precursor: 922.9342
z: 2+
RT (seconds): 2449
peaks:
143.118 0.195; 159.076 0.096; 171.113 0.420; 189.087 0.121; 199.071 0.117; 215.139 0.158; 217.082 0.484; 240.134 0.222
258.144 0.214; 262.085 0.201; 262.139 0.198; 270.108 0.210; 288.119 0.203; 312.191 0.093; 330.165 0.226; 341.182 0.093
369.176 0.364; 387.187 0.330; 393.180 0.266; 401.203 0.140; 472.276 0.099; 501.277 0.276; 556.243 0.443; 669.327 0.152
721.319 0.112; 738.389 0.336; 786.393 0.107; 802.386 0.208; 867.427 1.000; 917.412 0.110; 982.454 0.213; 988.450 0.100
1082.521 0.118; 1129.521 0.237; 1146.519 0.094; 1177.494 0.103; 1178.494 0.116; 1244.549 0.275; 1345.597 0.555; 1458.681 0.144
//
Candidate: VASEITDFDPTLYMDK (confidence 0.99)
Chemical formula: C82H125N17O29S
Calculated mass: 1843.8550 Da
Mass error: -0.6 ppm
Bond coverage: 12 of 15
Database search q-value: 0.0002
Protein: 3-oxoacyl-[acyl-carrier-protein] synthase 2 (fabF, L7VRH8)
Protein positions: 49-64
Taxon: Thermoclostridium stercorarium
Stretches of unproven order: V1-A2, P10-T11, D15-K16
Fragment annotation:
mz,ion
143.12,a2
159.08,AS internal
171.11,b2
189.09,SE-CO internal
199.07,SE-H2O internal
215.14,IT internal
217.08,SE internal
240.13,b3-H2O
258.14,b3
262.14,y2
270.11,ASE-H2O internal
288.12,ASE internal
312.19,PTL internal
330.17,SEI internal
369.18,b4-H2O
387.19,b4
393.18,y3
401.20,ASEI internal
556.24,y4
669.33,y5
721.32,PTLYMD internal
867.43,y7
982.45,y8
1129.52,y9
1244.55,y10
1345.60,y11
1458.68,y12

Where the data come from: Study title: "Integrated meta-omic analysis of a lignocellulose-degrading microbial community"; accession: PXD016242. Sample details: organism: SEM1b microbial consortium (Ruminiclostridium thermocellum, Coprothermobacter proteolyticus, Methanothermobacter thermautotrophicus and others); material: cells from culture; medium: spruce cellulose medium; time: 13 h. The digest was prepared with trypsin. Spectra were acquired by HCD fragmentation; the instrument was Q Exactive.